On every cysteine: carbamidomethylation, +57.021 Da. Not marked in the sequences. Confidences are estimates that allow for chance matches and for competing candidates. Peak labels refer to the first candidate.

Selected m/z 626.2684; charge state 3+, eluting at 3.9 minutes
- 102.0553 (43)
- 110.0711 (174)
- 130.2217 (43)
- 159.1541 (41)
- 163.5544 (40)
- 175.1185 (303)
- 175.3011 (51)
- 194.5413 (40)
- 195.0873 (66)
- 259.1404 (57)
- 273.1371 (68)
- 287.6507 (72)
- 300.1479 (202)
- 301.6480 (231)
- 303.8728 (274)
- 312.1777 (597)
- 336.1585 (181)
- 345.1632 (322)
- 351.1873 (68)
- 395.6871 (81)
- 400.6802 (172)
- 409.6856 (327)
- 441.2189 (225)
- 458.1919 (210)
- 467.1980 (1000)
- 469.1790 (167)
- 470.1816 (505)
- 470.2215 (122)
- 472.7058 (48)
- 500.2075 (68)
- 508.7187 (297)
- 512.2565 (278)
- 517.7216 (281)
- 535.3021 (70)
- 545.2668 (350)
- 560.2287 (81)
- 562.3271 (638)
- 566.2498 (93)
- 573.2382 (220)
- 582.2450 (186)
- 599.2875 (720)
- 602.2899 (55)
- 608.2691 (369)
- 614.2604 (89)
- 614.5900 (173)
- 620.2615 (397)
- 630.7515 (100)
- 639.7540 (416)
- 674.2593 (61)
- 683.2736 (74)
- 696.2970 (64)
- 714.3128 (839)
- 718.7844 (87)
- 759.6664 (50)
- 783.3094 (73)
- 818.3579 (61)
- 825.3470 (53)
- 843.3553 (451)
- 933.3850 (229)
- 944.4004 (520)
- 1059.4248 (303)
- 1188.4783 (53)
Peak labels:
y1 +R	175.1185
y2 +H	312.1777
y3 +E	441.2189
y4 +A	512.2565
y5 +S	599.2875
y5^2	300.1479
y6 +D	714.3128
y7 +E	843.3553
y8 +T	944.4004
y8^2	472.7058
y9 +D	1059.4248
y10 +E	1188.4783
b2 +GH	195.0873
b3 +R	351.1873
b5 +GH	545.2668
b5^2	273.1371
b6 +G	602.2899
b6^2	301.6480
b7^2 +S	345.1632
b8 +E	818.3579
b8^2	409.6856
b9 +D	933.3850
b9^2	467.1980
b10^2 +T	517.7216
b11^2 +E	582.2450
b12^2 +D	639.7540
b13^2 +S	683.2736
b14^2 +A	718.7844
b15^2 +E	783.3094
y6-H2O	696.2970
y7-H2O	825.3470
b7-H2O^2	336.1585
b8-H2O^2	400.6802
b9-H2O^2	458.1919
b10-H2O^2	508.7187
b11-H2O^2	573.2382
b12-H2O^2	630.7515
b13-H2O^2	674.2593
prec-H2O^3	620.2615
imm E	102.0553
imm H	110.0711
Assignment: GHRGHGSEDTEDSAEHR, near certain, 99%
PTMs: none | Chemical formula: C72H109N29O31 | Precursor error: -0.6 ppm | Explained intensity: 77% | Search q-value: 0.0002 | Organism: Homo sapiens

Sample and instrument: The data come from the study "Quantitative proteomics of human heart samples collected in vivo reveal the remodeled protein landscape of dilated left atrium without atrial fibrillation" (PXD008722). Species: Homo sapiens. Recorded for this sample: material: right atrium biopsy; clinical group: mitral valve regurgitation; fraction: 12. Digestion was done with trypsin. Run on Q Exactive, fragmented with HCD.